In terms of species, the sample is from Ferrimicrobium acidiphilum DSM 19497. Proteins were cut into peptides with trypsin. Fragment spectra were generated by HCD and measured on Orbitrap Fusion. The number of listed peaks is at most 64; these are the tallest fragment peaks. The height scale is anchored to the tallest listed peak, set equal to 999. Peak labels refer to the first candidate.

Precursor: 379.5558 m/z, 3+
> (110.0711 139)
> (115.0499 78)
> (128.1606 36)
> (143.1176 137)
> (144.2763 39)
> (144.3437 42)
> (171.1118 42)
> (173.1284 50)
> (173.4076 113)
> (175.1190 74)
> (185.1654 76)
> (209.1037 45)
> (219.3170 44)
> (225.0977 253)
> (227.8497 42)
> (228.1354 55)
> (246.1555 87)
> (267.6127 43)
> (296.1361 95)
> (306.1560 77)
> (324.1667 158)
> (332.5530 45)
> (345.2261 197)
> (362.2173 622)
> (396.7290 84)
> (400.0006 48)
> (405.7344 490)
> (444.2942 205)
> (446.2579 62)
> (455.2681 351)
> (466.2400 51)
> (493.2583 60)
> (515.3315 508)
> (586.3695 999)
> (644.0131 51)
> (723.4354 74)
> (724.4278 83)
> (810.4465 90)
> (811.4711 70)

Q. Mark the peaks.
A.
- 175.1190: y1 +R
- 246.1555: y2 +A
- 345.2261: y3 +V
- 444.2942: y4 +V
- 515.3315: y5 +A
- 586.3695: y6 +A
- 723.4354: y7 +H
- 362.2173: y7^2
- 405.7344: y8^2 +S
- 455.2681: y9^2 +V
- 115.0499: b2 +GG
- 228.1354: b3 +L
- 446.2579: b10^2
- 143.1176: GL-CO internal
- 171.1118: GL internal
- 209.1037: HA internal
- 225.0977: SH internal
- 296.1361: SHA internal
- 306.1560: VSH-H2O internal
- 324.1667: VSH internal
- 110.0711: imm(H)

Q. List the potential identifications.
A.
#1 GGLVSHAAVVAR (99%)

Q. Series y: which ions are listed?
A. y1, y2, y3, y4, y5, y6, y7, y8 and y9.

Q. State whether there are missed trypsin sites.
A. No.